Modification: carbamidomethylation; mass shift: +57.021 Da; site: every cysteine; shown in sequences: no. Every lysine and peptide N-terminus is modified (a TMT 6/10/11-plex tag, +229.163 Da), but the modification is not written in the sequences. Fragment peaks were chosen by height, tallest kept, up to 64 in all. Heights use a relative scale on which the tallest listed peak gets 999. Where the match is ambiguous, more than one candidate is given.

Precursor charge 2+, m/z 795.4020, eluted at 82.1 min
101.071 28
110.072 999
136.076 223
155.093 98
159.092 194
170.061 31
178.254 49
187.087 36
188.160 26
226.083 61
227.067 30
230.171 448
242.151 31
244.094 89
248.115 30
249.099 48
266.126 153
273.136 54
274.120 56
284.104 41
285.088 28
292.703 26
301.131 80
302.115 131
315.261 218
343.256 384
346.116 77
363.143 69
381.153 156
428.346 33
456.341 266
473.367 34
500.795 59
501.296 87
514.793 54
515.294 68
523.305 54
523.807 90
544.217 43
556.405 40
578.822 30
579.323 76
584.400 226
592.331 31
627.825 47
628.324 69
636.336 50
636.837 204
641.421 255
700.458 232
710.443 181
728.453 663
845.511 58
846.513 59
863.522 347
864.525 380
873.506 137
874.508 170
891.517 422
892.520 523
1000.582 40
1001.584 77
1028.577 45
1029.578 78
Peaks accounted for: {"110.072": "imm. H", "728.453": "b5", "230.171": "cleaved tag", "891.517": "b6", "343.256": "b1", "864.525": "a6 isotope", "863.522": "a6", "456.341": "b2", "641.421": "b4", "700.458": "a5", "584.400": "b3", "136.076": "imm. Y", "315.261": "a1", "159.092": "imm. W", "710.443": "b5-18", "381.153": "int HQD", "266.126": "int HQ", "873.506": "b6-18", "302.115": "y2-17", "244.094": "int QD", "301.131": "y2-18", "628.324": "b9-17^2+ isotope", "515.294": "b7^2+ isotope", "514.793": "b7^2+", "636.336": "b9^2+", "627.825": "b9-17^2+", "1028.577": "b7", "544.217": "y4-18", "1000.582": "a7", "556.405": "a3", "428.346": "a2", "242.151": "int LQ", "578.822": "b8^2+", "101.071": "imm. Q"}
Putative IDs:
1. ILQGSYHQDWN (0.99)
PTMs: only the fixed ones
Chemical formula: C69[13C]4H105N18[15N]O21
Share of listed intensity explained: 74%
Protein match: Beta-lactamase domain protein (Dhaf_1187, B8G130)
Precursor neutral mass: 1588.789 Da

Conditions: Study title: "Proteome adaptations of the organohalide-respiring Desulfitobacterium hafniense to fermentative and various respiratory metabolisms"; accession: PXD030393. The sample under study is from Desulfitobacterium hafniense DCB-2. Recorded for this sample: strain: DCB-2; material: cells; extract: OFF-Gel peptide fraction; fraction: 04. Protease for the digest: trypsin. Acquired on Orbitrap Fusion Lumos with HCD.